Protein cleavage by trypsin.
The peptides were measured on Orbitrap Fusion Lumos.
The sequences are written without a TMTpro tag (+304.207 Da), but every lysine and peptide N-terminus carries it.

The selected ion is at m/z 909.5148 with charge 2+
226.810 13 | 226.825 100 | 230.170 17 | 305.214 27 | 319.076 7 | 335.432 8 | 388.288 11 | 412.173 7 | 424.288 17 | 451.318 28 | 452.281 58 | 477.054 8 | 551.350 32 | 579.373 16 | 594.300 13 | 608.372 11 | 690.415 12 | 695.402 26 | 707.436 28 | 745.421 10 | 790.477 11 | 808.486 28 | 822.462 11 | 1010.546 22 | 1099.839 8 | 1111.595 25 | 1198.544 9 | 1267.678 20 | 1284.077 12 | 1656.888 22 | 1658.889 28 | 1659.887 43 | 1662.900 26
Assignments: 451.318 y(1)+ +K, 579.373 y(2)+ +Q, 707.436 y(3)+ +Q, 822.462 y(4)+ +D, 1010.546 y(6)+ +TS, 1267.678 y(9)+ +GSL, 452.281 b(1)+ +F, 551.350 b(2)+ +V, 608.372 b(3)+ +G, 695.402 b(4)+ +S, 808.486 b(5)+ +L, 1111.595 b(8)+ +TSD, 690.415 y(3)-NH3+, 790.477 b(5)-H2O+, 424.288 a(1)+, 305.214 tag ion
Putative IDs:
1) FVGSLTSDQQK (almost certain)
Modified residues: only the fixed ones
Molecular formula: C68[13C]14H134N16[15N]4O25
Theoretical neutral mass: 1817.0180 Da
Backbone bonds with an ion: 9 of 10
Precursor neutral mass: 1817.015 Da